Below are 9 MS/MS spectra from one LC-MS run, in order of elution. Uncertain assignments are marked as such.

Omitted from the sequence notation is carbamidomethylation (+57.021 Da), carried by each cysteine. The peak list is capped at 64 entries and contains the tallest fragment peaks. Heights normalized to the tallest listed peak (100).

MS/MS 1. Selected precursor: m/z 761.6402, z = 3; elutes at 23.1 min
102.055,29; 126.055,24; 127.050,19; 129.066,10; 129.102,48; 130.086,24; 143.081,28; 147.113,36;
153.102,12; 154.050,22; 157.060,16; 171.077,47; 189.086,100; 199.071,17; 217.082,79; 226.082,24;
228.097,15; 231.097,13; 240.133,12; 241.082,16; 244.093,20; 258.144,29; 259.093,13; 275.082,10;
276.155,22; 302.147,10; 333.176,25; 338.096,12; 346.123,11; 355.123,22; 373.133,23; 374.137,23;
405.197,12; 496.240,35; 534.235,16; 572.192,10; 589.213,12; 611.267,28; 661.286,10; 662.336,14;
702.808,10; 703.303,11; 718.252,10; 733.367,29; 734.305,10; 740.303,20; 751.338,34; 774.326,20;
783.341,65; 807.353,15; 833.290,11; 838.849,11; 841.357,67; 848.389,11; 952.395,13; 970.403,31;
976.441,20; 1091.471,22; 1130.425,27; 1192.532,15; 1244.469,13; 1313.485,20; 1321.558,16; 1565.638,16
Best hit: SEENEEPM[Oxidation]ETDQN[Deamidated]AKEEEK [very strong]
Ions assigned:
147.113  y1
276.155  y2
405.197  y3
534.235  y4
662.336  y5
733.367  y6
848.389  y7
976.441  y8
1091.471  y9
1192.532  y10
1321.558  y11
661.286  y11^2
1565.638  y13
783.341  y13^2
217.082  b2
346.123  b3
589.213  b5
718.252  b6
129.102  y1-18
130.086  y1-17
258.144  y2-18
751.338  y13-64^2
774.326  y13-18^2
838.849  y14-18^2
199.071  b2-18
572.192  b5-17
189.086  a2
740.303  precursor-64^3
226.082  internal-EN-18
231.097  internal-ET
241.082  internal-EE-18
244.093  internal-EN
259.093  internal-EE
355.123  internal-EEN-18
373.133  internal-EEN
374.137  internal-EPM[Oxidation]
102.055  imm(E)

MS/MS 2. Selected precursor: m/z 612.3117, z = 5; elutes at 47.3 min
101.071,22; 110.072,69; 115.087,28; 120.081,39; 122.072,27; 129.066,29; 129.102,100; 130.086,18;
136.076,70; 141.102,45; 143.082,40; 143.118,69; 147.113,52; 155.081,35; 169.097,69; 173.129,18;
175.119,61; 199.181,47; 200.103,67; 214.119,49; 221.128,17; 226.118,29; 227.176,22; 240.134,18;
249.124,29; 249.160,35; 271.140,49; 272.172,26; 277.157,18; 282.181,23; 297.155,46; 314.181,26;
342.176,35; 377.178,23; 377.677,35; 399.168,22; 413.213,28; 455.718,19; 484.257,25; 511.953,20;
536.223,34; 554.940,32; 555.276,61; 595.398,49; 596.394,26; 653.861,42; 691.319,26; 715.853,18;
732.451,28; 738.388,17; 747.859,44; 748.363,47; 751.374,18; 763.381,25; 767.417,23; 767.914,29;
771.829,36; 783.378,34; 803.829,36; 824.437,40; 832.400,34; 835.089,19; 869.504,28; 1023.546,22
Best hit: GAAAAAAAPGPM[Oxidation]LGGGGDGGGGLNSVHHHPLLPR via the M+1 peak [strong]
Ions assigned:
175.119  y1
272.172  y2
595.398  y5
732.451  y6
869.504  y7
653.861  y11^2
767.417  y14^2
511.953  y14^3
824.437  y16^2
129.066  b2
200.103  b3
271.140  b4
342.176  b5
413.213  b6
484.257  b7
101.071  a2
314.181  a5
214.119  internal-AAA
226.118  internal-APG
240.134  internal-AAP
297.155  internal-AAPG
399.168  internal-PGPM[Oxidation]
110.072  imm(H)
767.914  y14^2 isotope

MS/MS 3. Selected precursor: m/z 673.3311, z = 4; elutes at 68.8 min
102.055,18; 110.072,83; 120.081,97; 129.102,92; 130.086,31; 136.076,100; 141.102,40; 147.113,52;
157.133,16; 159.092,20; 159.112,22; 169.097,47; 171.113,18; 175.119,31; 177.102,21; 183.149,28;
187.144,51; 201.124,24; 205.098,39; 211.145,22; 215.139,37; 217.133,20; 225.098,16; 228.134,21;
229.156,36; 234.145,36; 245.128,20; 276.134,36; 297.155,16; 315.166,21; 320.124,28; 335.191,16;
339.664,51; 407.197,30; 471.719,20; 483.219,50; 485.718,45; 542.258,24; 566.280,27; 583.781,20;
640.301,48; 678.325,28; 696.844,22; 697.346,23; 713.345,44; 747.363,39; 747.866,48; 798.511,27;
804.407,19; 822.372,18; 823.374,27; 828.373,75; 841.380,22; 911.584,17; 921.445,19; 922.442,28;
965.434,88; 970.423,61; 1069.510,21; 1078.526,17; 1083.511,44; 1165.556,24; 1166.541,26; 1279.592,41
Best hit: IPALSHGDYEITINSLHDFGSSTSK via the M+1 peak [very strong]
Ions assigned:
147.113  y1
234.145  y2
335.191  y3
566.280  y6
713.345  y7
828.373  y8
965.434  y9
483.219  y9^2
1078.526  y10
1165.556  y11
1279.592  y12
640.301  y12^2
696.844  y13^2
747.363  y14^2
211.145  b2
1083.511  b10
542.258  b10^2
129.102  y1-18
130.086  y1-17
159.092  y3-18^2
183.149  a2
141.102  internal-PA-28
169.097  internal-PA
177.102  internal-FG-28
187.144  internal-IT-28
201.124  internal-LS
205.098  internal-FG
215.139  internal-IT
225.098  internal-SH
228.134  internal-IN
297.155  internal-INS-18
315.166  internal-INS
320.124  internal-DFG
102.055  imm(E)
110.072  imm(H)
120.081  imm(F)
136.076  imm(Y)
697.346  y13^2 isotope
747.866  y14^2 isotope

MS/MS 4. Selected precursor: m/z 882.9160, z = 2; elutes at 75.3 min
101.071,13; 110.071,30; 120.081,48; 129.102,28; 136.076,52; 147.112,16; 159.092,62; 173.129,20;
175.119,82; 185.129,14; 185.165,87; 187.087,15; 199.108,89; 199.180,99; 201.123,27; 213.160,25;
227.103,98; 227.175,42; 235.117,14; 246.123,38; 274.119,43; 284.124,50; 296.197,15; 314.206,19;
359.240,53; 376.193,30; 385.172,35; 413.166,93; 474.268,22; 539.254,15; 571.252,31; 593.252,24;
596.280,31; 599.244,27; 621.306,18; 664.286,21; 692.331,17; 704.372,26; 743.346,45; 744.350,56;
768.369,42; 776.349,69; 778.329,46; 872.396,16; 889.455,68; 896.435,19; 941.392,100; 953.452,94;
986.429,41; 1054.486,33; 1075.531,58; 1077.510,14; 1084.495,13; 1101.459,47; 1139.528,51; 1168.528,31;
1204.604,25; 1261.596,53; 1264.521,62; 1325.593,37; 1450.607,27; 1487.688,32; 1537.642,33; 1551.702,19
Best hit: IVPEGEWGQFM[Oxidation]DALR via the M+1 peak [moderate]
Ions assigned:
175.119  y1
359.240  y3
474.268  y4
621.306  y5
768.369  y6
896.435  y7
953.452  y8
1139.528  y9
1325.593  y11
1551.702  y13
776.349  y13^2
213.160  b2
704.372  y6-64
889.455  y8-64
1075.531  y9-64
1261.596  y11-64
1487.688  y13-64
744.350  y13-64^2
185.165  a2
284.124  internal-PEG
413.166  internal-PEGE
599.244  internal-PEGEW
101.071  imm(Q)
120.081  imm(F)
159.092  imm(W)

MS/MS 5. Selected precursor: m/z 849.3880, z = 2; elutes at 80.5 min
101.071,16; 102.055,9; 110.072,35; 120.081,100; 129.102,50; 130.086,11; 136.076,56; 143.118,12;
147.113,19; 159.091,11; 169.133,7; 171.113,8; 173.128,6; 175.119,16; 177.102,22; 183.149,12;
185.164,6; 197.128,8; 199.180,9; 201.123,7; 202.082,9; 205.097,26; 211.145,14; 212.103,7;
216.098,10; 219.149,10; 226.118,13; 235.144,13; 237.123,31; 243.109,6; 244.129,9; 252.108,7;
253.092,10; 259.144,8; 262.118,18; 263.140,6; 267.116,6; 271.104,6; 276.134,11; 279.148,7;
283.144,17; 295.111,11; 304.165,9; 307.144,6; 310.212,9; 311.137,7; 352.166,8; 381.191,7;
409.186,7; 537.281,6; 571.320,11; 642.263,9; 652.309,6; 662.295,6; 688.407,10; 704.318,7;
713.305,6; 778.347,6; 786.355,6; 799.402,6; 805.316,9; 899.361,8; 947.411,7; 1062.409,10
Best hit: GFGFVYFQNHDAAD[Dehydrated]K [very weak]
Ions assigned:
147.113  y1
244.129  y2
205.097  b2
262.118  b3
409.186  b4
129.102  y1-18
130.086  y1-17
226.118  y2-18
177.102  a2
381.191  a4
304.165  internal-GFV
352.166  internal-FGF
101.071  imm(Q)
110.072  imm(H)
120.081  imm(F)
136.076  imm(Y)

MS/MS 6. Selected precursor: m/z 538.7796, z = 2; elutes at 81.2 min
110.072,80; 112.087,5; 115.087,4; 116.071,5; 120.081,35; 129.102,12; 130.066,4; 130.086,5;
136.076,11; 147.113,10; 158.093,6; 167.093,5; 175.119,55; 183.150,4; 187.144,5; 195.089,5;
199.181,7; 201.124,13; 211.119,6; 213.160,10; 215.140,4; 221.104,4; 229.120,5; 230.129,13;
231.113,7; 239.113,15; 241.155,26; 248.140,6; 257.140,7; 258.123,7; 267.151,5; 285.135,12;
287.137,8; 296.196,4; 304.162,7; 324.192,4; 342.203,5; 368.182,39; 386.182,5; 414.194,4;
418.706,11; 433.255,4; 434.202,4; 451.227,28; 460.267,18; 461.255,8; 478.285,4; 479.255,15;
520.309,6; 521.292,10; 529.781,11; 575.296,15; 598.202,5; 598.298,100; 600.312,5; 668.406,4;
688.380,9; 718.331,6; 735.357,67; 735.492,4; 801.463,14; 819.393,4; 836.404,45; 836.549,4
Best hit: [Formyl]-VLTHFFER [strong]
Ions assigned:
175.119  y1
304.162  y2
451.227  y3
598.298  y4
735.357  y5
368.182  y5^2
836.404  y6
418.706  y6^2
241.155  b2
342.203  b3
158.093  y1-17
287.137  y2-17
434.202  y3-17
718.331  y5-17
324.192  b3-18
461.255  b4-18
213.160  a2
187.144  internal-LT-28
211.119  internal-TH-28
215.140  internal-LT
221.104  internal-TH-18
239.113  internal-TH
257.140  internal-HF-28
285.135  internal-HF
386.182  internal-THF
110.072  imm(H)
112.087  imm(R-17)
120.081  imm(F)

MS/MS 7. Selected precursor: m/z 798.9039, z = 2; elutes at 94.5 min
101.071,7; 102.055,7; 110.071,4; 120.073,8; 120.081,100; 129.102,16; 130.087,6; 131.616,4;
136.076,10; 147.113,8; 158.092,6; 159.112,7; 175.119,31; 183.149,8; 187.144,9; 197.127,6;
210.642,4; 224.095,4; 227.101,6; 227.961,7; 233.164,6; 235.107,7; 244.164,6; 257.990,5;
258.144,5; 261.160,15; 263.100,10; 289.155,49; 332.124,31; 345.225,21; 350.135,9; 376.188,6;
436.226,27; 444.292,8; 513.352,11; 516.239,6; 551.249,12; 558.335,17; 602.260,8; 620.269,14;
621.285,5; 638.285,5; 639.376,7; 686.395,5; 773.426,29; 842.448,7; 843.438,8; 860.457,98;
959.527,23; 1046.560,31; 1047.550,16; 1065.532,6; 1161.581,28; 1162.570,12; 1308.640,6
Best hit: [Formyl]-FLFDSVSSQNVGLR [strong]
Ions assigned:
175.119  y1
345.225  y3
444.292  y4
558.335  y5
686.395  y6
773.426  y7
860.457  y8
959.527  y9
1046.560  y10
1161.581  y11
289.155  b2
436.226  b3
551.249  b4
638.285  b5
158.092  y1-17
842.448  y8-18
843.438  y8-17
620.269  b5-18
261.160  a2
235.107  internal-FD-28
263.100  internal-FD
332.124  internal-FDS-18
350.135  internal-FDS
376.188  internal-LFD
101.071  imm(Q)
120.081  imm(F)

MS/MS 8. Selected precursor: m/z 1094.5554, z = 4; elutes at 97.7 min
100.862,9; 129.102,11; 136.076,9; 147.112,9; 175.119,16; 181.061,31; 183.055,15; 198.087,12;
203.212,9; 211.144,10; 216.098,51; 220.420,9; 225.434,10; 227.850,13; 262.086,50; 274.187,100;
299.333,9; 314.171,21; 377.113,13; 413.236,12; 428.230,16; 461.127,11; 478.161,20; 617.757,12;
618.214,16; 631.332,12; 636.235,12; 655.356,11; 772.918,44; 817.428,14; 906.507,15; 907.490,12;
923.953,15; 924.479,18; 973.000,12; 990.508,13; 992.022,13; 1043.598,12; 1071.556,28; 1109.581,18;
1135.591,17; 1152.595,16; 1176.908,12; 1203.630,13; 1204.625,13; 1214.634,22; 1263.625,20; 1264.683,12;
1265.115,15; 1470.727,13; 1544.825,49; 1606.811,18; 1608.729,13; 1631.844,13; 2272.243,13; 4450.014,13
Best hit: NM[Oxidation]DTSAVLAEIPAGPGREPVQTLYSQSPALELDKFLEDVR via the M+2 peak [strong]
Ions assigned:
175.119  y1
274.187  y2
631.332  y5
906.507  y7
1544.825  y13
772.918  y13^2
1631.844  y14
1606.811  y29^2
1071.556  y29^3
262.086  b2
377.113  b3
478.161  b4
636.235  b6
198.087  b2-64
461.127  b4-17
618.214  b6-18
211.144  internal-IP
216.098  internal-SQ
314.171  internal-LAE
413.236  internal-VLAE
136.076  imm(Y)

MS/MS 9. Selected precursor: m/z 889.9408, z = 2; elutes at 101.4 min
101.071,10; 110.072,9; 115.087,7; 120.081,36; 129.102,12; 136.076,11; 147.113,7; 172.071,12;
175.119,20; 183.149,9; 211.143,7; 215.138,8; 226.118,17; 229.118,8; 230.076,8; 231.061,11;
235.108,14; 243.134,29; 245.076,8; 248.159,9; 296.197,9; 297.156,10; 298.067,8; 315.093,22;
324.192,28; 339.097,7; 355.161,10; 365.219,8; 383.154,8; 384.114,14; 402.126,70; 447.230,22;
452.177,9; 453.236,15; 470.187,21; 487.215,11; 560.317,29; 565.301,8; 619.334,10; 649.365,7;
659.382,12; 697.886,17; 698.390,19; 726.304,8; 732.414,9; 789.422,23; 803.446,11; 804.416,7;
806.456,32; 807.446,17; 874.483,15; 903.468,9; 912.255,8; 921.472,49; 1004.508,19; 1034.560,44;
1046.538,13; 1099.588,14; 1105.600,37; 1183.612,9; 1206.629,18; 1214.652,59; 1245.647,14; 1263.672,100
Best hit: DDNGIGTAIDFVLSNAR via the M+1 peak [very strong]
Ions assigned:
175.119  y1
447.230  y4
560.317  y5
659.382  y6
806.456  y7
921.472  y8
1034.560  y9
1105.600  y10
1206.629  y11
1263.672  y12
231.061  b2
402.126  b4
789.422  y7-17
903.468  y8-18
1245.647  y12-18
384.114  b4-18
726.304  b8-18
172.071  internal-NG
229.118  internal-ID
230.076  internal-DN
120.081  imm(F)

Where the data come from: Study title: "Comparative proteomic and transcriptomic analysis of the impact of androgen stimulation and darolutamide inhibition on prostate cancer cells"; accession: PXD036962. Species of origin: Homo sapiens. Recorded for this sample: strain: VCaP; material: prostate cancer cell line. Cleavage enzyme: trypsin. The measurements used Q Exactive Plus as the mass spectrometer and HCD for fragmentation.